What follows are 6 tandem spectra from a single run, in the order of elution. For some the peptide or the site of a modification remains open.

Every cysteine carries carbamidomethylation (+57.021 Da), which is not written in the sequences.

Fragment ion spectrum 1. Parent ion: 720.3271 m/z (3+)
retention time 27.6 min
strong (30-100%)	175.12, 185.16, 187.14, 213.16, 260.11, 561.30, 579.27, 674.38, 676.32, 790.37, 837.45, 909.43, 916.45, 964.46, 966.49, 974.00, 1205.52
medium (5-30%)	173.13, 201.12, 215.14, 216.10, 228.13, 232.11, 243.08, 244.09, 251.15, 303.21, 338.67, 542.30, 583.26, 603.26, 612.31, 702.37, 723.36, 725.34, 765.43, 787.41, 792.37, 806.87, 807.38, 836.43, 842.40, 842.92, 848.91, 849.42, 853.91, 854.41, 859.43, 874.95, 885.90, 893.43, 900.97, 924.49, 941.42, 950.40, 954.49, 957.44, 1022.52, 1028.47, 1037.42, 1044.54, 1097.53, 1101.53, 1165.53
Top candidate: VCQSAYGNLHASM[+15.9949]LCAGFR at M+1 (0.98)
Modified residues: oxidation on M13
Cleavages seen: 10 of 18
Fragment ions: y1 = 175.12 | a2 = 232.11 | b2 = 260.11 | y10^2 = 583.26 | y6 = 723.36 | y13^2 = 725.34 | y14^2 = 806.87 | y14^2 M+1 = 807.38 | y15^2 = 842.40 | y16-CH4SO^2 = 853.91 | y16-CH4SO^2 M+1 = 854.41 | y16^2 = 885.90 | y8-CH4SO = 893.43 | y17-NH3^2 = 941.42 | y8 = 957.44 | y9-CH4SO = 964.46 | y9 = 1028.47 | y10-CH4SO = 1101.53 | y10 = 1165.53

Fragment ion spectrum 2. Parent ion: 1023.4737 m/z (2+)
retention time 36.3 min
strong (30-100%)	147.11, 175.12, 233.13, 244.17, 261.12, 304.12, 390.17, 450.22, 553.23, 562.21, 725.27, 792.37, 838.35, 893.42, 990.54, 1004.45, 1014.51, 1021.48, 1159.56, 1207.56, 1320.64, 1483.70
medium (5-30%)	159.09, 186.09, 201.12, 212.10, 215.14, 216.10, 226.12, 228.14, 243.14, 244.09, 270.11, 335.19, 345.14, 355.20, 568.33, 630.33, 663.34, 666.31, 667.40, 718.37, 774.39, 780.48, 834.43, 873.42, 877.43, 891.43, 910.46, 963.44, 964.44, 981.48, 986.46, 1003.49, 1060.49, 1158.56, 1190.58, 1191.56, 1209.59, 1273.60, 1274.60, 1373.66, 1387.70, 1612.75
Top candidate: GDPYEYLWQTENVDTSK at M+1 (0.90)
Modified residues: none
Cleavages seen: 12 of 16
Fragment ions: y1 = 147.11 | imm(W) = 159.09 | b3 = 270.11 | y3 = 335.19 | int(TEN) = 345.14 | int(PYE) = 390.17 | y4 = 450.22 | int(PYEY) = 553.23 | b5 = 562.21 | y6 = 663.34 | int(PYEYL) = 666.31 | b6 = 725.27 | y7 = 792.37 | b7 = 838.35 | y8 = 893.42 | y9-H2O = 1003.49 | y9-NH3 = 1004.45 | y9 = 1021.48 | y10 = 1207.56 | y11 = 1320.64 | y12 = 1483.70 | y13 = 1612.75

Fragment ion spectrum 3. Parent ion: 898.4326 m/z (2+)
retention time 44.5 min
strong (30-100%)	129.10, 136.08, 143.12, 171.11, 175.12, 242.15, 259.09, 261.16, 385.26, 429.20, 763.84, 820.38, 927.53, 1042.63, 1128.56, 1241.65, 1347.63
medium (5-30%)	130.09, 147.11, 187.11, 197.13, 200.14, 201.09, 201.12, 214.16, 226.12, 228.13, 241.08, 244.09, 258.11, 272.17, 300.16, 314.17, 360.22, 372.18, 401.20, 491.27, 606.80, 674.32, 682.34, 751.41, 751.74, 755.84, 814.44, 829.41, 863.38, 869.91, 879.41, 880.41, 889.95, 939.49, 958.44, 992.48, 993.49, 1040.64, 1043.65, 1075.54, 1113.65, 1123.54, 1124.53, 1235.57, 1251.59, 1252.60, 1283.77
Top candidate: AVEELQMLQEMMVNK at M+3 (0.85)
Modified residues: none
Cleavages seen: 11 of 14
Fragment ions: y1-H2O = 129.10 | y1-NH3 = 130.09 | a2 = 143.12 | y1 = 147.11 | b2 = 171.11 | y2 = 261.16 | b3 = 300.16 | y3 = 360.22 | int(EEL) = 372.18 | a4 = 401.20 | b4 = 429.20 | y4 = 491.27 | y7 = 879.41 | y7 M+1 = 880.41 | y8 = 992.48 | y8 M+1 = 993.49 | y9 = 1123.54 | y9 M+1 = 1124.53 | y10 = 1251.59 | y10 M+1 = 1252.60

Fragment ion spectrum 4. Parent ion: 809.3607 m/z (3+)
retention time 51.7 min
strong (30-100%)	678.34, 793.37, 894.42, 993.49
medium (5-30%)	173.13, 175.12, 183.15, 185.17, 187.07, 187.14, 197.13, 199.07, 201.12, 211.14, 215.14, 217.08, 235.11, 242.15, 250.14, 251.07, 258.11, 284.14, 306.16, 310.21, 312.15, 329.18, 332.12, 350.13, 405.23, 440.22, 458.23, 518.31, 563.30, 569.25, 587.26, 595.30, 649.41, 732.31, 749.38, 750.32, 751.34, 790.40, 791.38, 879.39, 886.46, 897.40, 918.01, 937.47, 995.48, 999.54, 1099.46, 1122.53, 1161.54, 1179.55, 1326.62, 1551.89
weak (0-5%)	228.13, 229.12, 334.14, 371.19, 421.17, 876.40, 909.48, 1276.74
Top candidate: ESLQEYFSDFGEVTDCIVMR at M+1 (0.99)
Modified residues: only the fixed ones
Cleavages seen: 15 of 19
Fragment ions: int(SL-CO) = 173.13 | y1 = 175.12 | int(GE) = 187.07 | b2-H2O = 199.07 | int(SL) = 201.12 | b2 = 217.08 | int(EV) = 229.12 | int(FS) = 235.11 | int(LQ) = 242.15 | int(QE) = 258.11 | y2 = 306.16 | b3-H2O = 312.15 | int(SLQ) = 329.18 | int(FSD-H2O) = 332.12 | int(FGE) = 334.14 | int(FSD) = 350.13 | int(LQE) = 371.19 | y3 = 405.23 | int(QEY) = 421.17 | b4 = 458.23 | y4 = 518.31 | b5-H2O = 569.25 | b5 = 587.26 | y5 = 678.34 | b6-H2O = 732.31 | y6 = 793.37 | y7-H2O = 876.40 | b7-H2O = 879.39 | y7 = 894.42 | b7 = 897.40 | y8 = 993.49 | b9 = 1099.46 | y9 = 1122.53 | y10-H2O = 1161.54 | y10 = 1179.55 | y11 = 1326.62

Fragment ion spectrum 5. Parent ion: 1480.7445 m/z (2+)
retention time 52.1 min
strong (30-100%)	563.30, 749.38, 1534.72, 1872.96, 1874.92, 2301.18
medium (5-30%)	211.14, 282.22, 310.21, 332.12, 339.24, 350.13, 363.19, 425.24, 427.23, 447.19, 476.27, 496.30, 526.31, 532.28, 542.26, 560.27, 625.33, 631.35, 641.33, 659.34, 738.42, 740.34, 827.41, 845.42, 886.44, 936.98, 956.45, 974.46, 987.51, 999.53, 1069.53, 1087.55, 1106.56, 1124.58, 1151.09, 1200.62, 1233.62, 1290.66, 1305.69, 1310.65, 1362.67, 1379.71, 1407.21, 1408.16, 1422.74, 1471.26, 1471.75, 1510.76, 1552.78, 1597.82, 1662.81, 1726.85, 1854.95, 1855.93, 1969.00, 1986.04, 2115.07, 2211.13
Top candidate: DSFPLVWELPLKGDSFELHWSITDK at M+1 (0.99)
Modified residues: none
Cleavages seen: 18 of 24
Fragment ions: int(PL) = 211.14 | int(PLV) = 310.21 | b3-H2O = 332.12 | int(PLK) = 339.24 | b3 = 350.13 | y3 = 363.19 | b4 = 447.19 | y4 = 476.27 | int(PLVW) = 496.30 | a5 = 532.28 | b5-H2O = 542.26 | b5 = 560.27 | y5 = 563.30 | int(PLVWE) = 625.33 | a6 = 631.35 | b6-H2O = 641.33 | b6 = 659.34 | int(PLVWEL) = 738.42 | y6 = 749.38 | b7-H2O = 827.41 | b7 = 845.42 | y7 = 886.44 | y16^2 = 936.98 | b8-H2O = 956.45 | b8 = 974.46 | y8 = 999.53 | b9-H2O = 1069.53 | b9 = 1087.55 | y19^2 = 1151.09 | y20^2 = 1200.62 | b21-H2O^2 = 1233.62 | y22^2 = 1305.69 | y11 = 1362.67 | b24^2 = 1407.21 | y24^2 = 1422.74 | precursor-H2O^2 = 1471.26 | precursor-H2O^2 M+1 = 1471.75 | y13 = 1534.72 | b14 = 1597.82 | y14 = 1662.81 | y16-H2O = 1854.95 | y16-NH3 = 1855.93 | y16 = 1872.96 | y17-NH3 = 1969.00 | y17 = 1986.04 | y18 = 2115.07 | b19 = 2211.13 | y19 = 2301.18

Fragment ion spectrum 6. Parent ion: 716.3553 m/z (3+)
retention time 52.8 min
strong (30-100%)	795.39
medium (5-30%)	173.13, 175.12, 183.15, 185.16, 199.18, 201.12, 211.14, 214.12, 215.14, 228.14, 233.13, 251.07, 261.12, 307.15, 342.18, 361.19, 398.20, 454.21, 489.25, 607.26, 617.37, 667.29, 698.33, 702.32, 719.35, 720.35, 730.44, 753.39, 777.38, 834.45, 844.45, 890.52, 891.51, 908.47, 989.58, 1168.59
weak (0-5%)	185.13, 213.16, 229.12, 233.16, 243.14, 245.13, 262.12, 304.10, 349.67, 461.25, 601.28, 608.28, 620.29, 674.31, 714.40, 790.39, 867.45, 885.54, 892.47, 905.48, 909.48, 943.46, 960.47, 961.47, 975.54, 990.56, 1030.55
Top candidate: VNFM[+15.9949]NLATAPYIPPFFCK at M+1 (0.65) or VNFMNLATAP[+15.9949]YIPPFFCK at M+1 (0.35)
The peaks do not settle the modification site.
Fragment ions for the leading candidate: b2 = 214.12 | y2 = 307.15 | y5^2 = 349.67 | b3 = 361.19 | y6^2 = 398.20 | y3 = 454.21 | int(PPFF) = 489.25 | y4 = 601.28 | y5 = 698.33 | y6 = 795.39 | y7 = 908.47 | b9-H2O = 960.47 | b9-H2O M+1 = 961.47 | y9 = 1168.59

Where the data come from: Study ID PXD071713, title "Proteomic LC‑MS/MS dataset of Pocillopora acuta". Organism of origin: Pocillopora acuta. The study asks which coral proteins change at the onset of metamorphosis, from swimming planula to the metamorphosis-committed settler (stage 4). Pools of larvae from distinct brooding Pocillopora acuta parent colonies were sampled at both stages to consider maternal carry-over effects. Sample details: material: whole larvae (pool of 10); time: stage 4 settler. The digesting enzyme was trypsin. Acquired on Q Exactive HF with HCD.